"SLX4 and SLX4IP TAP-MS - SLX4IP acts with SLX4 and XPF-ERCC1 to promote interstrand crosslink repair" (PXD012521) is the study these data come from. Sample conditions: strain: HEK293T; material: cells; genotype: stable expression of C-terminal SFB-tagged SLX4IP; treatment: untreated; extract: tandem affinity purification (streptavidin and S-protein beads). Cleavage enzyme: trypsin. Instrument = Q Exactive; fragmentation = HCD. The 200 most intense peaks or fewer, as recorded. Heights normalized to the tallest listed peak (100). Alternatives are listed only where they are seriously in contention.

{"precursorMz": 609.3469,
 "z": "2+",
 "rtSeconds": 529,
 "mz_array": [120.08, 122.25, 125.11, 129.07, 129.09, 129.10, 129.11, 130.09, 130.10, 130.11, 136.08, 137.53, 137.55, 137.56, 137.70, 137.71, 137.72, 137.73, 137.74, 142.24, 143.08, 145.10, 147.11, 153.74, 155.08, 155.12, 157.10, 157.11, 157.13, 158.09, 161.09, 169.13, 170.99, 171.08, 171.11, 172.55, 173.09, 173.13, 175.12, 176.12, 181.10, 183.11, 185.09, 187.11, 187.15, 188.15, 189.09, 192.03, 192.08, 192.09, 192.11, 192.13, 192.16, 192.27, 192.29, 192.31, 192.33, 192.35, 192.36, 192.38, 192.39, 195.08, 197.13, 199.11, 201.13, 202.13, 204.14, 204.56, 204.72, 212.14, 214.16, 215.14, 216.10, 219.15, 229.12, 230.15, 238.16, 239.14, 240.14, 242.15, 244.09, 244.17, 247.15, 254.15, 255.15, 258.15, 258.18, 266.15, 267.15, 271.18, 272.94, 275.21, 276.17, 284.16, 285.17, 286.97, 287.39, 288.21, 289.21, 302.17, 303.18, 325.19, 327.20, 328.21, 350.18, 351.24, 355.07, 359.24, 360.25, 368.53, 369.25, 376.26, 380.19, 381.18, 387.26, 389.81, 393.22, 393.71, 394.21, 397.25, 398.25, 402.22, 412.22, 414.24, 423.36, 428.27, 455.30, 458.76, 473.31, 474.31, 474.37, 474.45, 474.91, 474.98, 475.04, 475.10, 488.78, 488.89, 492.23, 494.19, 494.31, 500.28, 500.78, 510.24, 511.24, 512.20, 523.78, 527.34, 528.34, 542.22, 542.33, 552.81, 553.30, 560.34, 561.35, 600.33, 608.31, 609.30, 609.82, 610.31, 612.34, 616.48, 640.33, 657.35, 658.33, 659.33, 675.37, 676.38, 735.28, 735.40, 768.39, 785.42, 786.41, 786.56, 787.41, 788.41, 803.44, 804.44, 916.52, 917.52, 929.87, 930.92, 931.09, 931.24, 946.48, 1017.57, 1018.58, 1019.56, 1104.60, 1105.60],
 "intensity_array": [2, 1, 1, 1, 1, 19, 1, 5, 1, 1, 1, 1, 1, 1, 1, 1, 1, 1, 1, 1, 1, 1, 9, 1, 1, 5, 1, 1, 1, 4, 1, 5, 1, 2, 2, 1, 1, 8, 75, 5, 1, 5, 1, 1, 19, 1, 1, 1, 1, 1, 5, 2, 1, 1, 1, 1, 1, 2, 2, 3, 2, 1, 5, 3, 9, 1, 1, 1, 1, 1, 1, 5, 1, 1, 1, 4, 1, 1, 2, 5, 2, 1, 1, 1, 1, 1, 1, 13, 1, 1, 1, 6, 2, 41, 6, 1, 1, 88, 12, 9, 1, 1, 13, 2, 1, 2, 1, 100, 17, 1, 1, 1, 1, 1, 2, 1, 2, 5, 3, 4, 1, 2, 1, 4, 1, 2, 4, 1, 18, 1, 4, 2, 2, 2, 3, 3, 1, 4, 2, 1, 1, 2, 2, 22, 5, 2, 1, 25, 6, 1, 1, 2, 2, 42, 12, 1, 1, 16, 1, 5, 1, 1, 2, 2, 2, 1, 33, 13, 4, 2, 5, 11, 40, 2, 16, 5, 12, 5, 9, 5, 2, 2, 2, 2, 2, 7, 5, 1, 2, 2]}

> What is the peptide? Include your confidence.
LSTIQN[Deamidated]SPTKK, 99%

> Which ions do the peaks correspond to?
ion	m/z
y1	147.11
y2	275.21
y3	376.26
y4	473.31
y5	560.34
y6	675.37
y7	803.44
y7++	402.22
y8	916.52
y8++	458.76
y9	1017.57
y10	1104.60
y10++	552.81
b2	201.13
b3	302.17
y1-H2O	129.10
y1-NH3	130.09
y2-NH3	258.18
y4-H2O	455.30
y5-H2O	542.33
y7-H2O	785.42
y7-NH3	786.41
y7-H2O++	393.22
y7-NH3++	393.71
y9-H2O++	500.28
y9-NH3++	500.78
b2-H2O	183.11
b3-H2O	284.16
b4-H2O	397.25
a2	173.13
parent-H2O++	600.33
internal-PTK	327.20
internal-SPTK	414.24
b2 13C	202.13
b3-H2O 13C	285.17
b3 13C	303.18
internal-PTK 13C	328.21
y7-NH3++ 13C	394.21
b4-H2O 13C	398.25
y4 13C	474.31
y10++ 13C	553.30
y5 13C	561.35
y6 13C	676.38
y7-NH3 13C	787.41
y7-NH3 13C2	788.41
y7 13C	804.44
y8 13C	917.52
y10 13C	1105.60

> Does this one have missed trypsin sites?
Cleavage did not occur after K10; the total is 1.

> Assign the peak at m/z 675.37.
m/z 675.37 is y6: the last 6 residues (NSPTKK), charge 1+.

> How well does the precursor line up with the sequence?
The expected m/z is 609.3404, making the error +10.6 ppm.

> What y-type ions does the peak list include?
y1, y2, y3, y4, y5, y6, y7, y8, y9 and y10.